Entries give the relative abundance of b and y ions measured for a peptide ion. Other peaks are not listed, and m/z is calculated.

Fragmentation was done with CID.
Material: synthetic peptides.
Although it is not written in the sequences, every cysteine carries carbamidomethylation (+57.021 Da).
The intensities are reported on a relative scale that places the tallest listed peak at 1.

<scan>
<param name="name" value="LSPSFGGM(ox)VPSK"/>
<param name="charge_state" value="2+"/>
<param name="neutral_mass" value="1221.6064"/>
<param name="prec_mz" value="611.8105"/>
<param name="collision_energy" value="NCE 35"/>
<mz>511.75 691.34 532.28 1022.50 838.41 555.27 589.30 331.20 892.42 385.21 634.32 793.35 577.30 925.44 1076.51 201.12 234.14 430.27 298.18 419.71 989.48 463.23 346.18 1109.53</mz>
<ab>1.00 0.06 0.03 0.02 0.02 0.02 0.02 0.01 0.01 0.01 0.01 0.01 0.01 0.01 0.01 0.01 0.01 0.01 0.01 0.01 0.01 0.01 0.01 0.01</ab>
<assignment>"y10++" "y7" "b5" "y10" "y8" "y11++" "b6" "y3" "b9" "b4" "y6" "b8" "y5" "y9" "b11" "b2" "y2" "y4" "b3" "y8++" "b10" "y9++" "y7++" "y11"</assignment>
</scan>

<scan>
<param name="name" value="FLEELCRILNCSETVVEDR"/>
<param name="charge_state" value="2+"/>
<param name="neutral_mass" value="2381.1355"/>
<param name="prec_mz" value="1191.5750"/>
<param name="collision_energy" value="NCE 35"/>
<mz>996.98 1174.63 932.46 932.95 1664.78 718.37 1321.61 1434.69 1288.67 1061.50 1061.54 1208.52 1094.48 948.46 1864.89 934.45 1963.96 518.26 1448.70 1765.82 1535.73 1118.04 617.33 847.42 875.91 419.19 519.24 1104.52 632.33 792.36 724.85 795.90 982.48 390.20 768.37 883.42 547.74 661.31 1863.91</mz>
<ab>1.00 0.80 0.62 0.62 0.41 0.39 0.36 0.27 0.26 0.26 0.26 0.25 0.23 0.22 0.19 0.18 0.12 0.11 0.10 0.10 0.08 0.08 0.07 0.07 0.06 0.05 0.04 0.04 0.03 0.03 0.02 0.02 0.02 0.02 0.02 0.01 0.01 0.01 0.01</ab>
<assignment>"y16++" "b9" "y15++" "b15++" "b13" "y6" "y11" "y12" "b10" "y17++" "b8" "y10" "y9" "b7" "b15" "y8" "b16" "y4" "b11" "b14" "b12" "y18++" "y5" "y7" "y14++" "y3" "b4" "b18++" "b5" "b6" "b11++" "y13++" "b16++" "b3" "b12++" "b14++" "y9++" "y11++" "y15"</assignment>
</scan>

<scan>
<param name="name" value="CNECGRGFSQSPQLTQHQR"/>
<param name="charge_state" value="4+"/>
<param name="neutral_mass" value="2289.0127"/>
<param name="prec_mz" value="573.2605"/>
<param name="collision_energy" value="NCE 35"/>
<mz>564.15 672.65 629.64 504.27 547.79 655.33 669.34 440.24 710.67 782.43 705.97 642.25 754.80 404.12 534.70 568.30 455.75 505.26 303.18 757.38 391.72 275.08 486.25 611.82 491.19 335.17 690.77 811.35 417.65 598.73 777.28 1007.54 981.37 389.14 663.29 437.23 943.96 1008.48 910.49 365.53 175.12 408.21 336.52 304.17 834.30 1068.40 863.94 284.65 1283.49 220.62 261.48 925.90 1196.46 861.87 835.43 994.43 1094.57 1065.50 190.10</mz>
<ab>1.00 0.99 0.55 0.34 0.27 0.17 0.15 0.15 0.14 0.10 0.09 0.09 0.09 0.07 0.07 0.06 0.06 0.06 0.06 0.06 0.06 0.06 0.06 0.05 0.05 0.04 0.04 0.04 0.04 0.03 0.03 0.03 0.03 0.03 0.02 0.02 0.02 0.02 0.02 0.02 0.02 0.02 0.01 0.01 0.01 0.01 0.01 0.01 0.01 0.01 0.01 0.01 0.01 0.01 0.01 0.01 0.01 0.01 0.01</ab>
<assignment>"b4" "y17+++" "y16+++" "y8++" "y9++" "y11++" "y5" "y3" "y18+++" "y6" "b18+++" "b11++" "b13++" "b3" "b9++" "y4" "y7++" "y13+++" "y2" "y13++" "y6++" "b2" "y12+++" "y10++" "b8++" "y5++" "b12++" "b14++" "b7++" "b10++" "b6" "y8" "b8" "b6++" "b17+++" "y11+++" "y16++" "y17++" "y7" "y9+++" "y1" "y10+++" "y8+++" "y7+++" "b7" "b9" "y15++" "y4++" "b11" "y3++" "y6+++" "b16++" "b10" "b15++" "y14++" "b17++" "y9" "y18++" "y4+++"</assignment>
</scan>

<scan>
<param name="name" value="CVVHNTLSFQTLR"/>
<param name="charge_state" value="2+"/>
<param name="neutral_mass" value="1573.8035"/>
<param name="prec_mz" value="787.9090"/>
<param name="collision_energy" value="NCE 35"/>
<mz>608.83 1079.58 751.41 1216.64 965.54 610.28 864.49 658.36 664.38 496.23 1315.71 517.31 824.41 711.32 1186.57 260.11 911.44 359.17 389.25 1058.51 1400.70 707.89 288.20 1287.61 540.30 376.21 356.17 456.22 483.27 644.31 1414.78</mz>
<ab>1.00 0.95 0.58 0.53 0.52 0.38 0.33 0.32 0.27 0.20 0.19 0.15 0.15 0.15 0.09 0.09 0.09 0.08 0.08 0.08 0.08 0.05 0.03 0.03 0.02 0.02 0.02 0.01 0.01 0.01 0.01</ab>
<assignment>"y10++" "y9" "y6" "y10" "y8" "b5" "y7" "y11++" "y5" "b4" "y11" "y4" "b7" "b6" "b10" "b2" "b8" "b3" "y3" "b9" "b12" "y12++" "y2" "b11" "y9++" "y6++" "b6++" "b8++" "y8++" "b11++" "y12"</assignment>
</scan>

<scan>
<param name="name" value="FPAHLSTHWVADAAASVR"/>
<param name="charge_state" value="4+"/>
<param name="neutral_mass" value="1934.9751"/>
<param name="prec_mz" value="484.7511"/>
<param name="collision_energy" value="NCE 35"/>
<mz>717.35 752.87 432.26 361.22 681.83 502.25 446.23 478.57 454.89 216.63 503.29 416.55 392.87 788.39 274.19 252.15 554.94 624.32 588.80 525.93 564.63 175.12 653.34 596.98 287.67 428.55 642.33 760.39 574.33 181.11 539.27 453.22 742.39 689.36 394.87 327.17 430.24 227.12 345.18 523.27 566.31 359.85 245.13 297.82 587.96 495.26 894.96 891.45 316.17 859.46 1077.53</mz>
<ab>1.00 0.57 0.55 0.34 0.25 0.22 0.14 0.14 0.11 0.10 0.06 0.05 0.05 0.05 0.05 0.05 0.04 0.04 0.04 0.04 0.03 0.02 0.02 0.02 0.02 0.02 0.01 0.01 0.01 0.01 0.01 0.01 0.01 0.01 0.01 0.01 0.01 0.01 0.01 0.01 0.01 0.01 0.01 0.01 0.01 0.01 0.01 0.01 0.01 0.01 0.01</ab>
<assignment>"b13++" "b14++" "y4" "y3" "b12++" "b14+++" "b8++" "b13+++" "b12+++" "y4++" "y5" "b11+++" "b10+++" "b15++" "y2" "y5++" "b16+++" "b11++" "b10++" "b15+++" "y16+++" "y1" "b6" "y17+++" "y6++" "y12+++" "y12++" "y8" "y6" "y3++" "b9++" "b4" "y14++" "y7" "y11+++" "b6++" "y9++" "b4++" "y7++" "y10++" "b5" "b9+++" "b2" "b8+++" "b17+++" "y14+++" "y17++" "b8" "b3" "y9" "b9"</assignment>
</scan>

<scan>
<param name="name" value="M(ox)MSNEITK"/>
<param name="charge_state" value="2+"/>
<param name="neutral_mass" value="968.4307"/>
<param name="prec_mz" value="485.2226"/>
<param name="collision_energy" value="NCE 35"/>
<mz>691.36 279.08 248.16 604.33 361.24 823.33 822.40 722.28 147.11 609.20 366.12 490.29 480.16 346.18</mz>
<ab>1.00 0.24 0.22 0.16 0.11 0.10 0.09 0.08 0.08 0.06 0.04 0.01 0.01 0.01</ab>
<assignment>"y6" "b2" "y2" "y5" "y3" "b7" "y7" "b6" "y1" "b5" "b3" "y4" "b4" "y6++"</assignment>
</scan>

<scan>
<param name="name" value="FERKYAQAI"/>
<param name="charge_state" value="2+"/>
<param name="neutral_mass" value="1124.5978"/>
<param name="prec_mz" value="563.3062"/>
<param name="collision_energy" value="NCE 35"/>
<mz>497.76 425.25 795.41 462.24 724.38 433.22 923.47 398.21 277.12 402.23 693.39 203.14 849.49 331.20 994.51 978.54 281.16</mz>
<ab>1.00 0.70 0.46 0.36 0.32 0.29 0.22 0.13 0.12 0.07 0.06 0.06 0.05 0.05 0.02 0.01 0.01</ab>
<assignment>"b8++" "y7++" "b6" "b7++" "b5" "b3" "b7" "b6++" "b2" "y4" "y6" "y2" "y7" "y3" "b8" "y8" "b4++"</assignment>
</scan>

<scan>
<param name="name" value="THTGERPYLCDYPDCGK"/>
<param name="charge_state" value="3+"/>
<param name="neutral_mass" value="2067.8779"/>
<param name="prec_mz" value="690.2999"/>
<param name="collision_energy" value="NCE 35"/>
<mz>865.37 739.31 239.11 665.80 682.33 364.16 853.37 576.24 564.23 747.33 836.86 772.34 854.33 1014.37 608.28 645.76 340.16 526.23 471.73 479.19 240.10 528.27 341.67 1387.57 795.85 1055.53 1330.58 204.13 779.38 942.44 288.63 1493.65 933.38 397.18 507.69 1290.51 390.19</mz>
<ab>1.00 0.30 0.26 0.23 0.21 0.19 0.14 0.14 0.08 0.08 0.07 0.07 0.06 0.05 0.05 0.04 0.03 0.03 0.02 0.02 0.02 0.02 0.02 0.02 0.02 0.01 0.01 0.01 0.01 0.01 0.01 0.01 0.01 0.01 0.01 0.01 0.01</ab>
<assignment>"y14++" "y6" "b2" "b11++" "b6" "y3" "b14++" "y5" "y9++" "b12++" "y13++" "y12++" "y7" "y8" "b10++" "y10++" "b3" "b5" "b8++" "y4" "y4++" "b9++" "b6++" "y11" "b13++" "b9" "b11" "y2" "b7" "b8" "y5++" "b12" "b15++" "b4" "y8++" "y10" "b7++"</assignment>
</scan>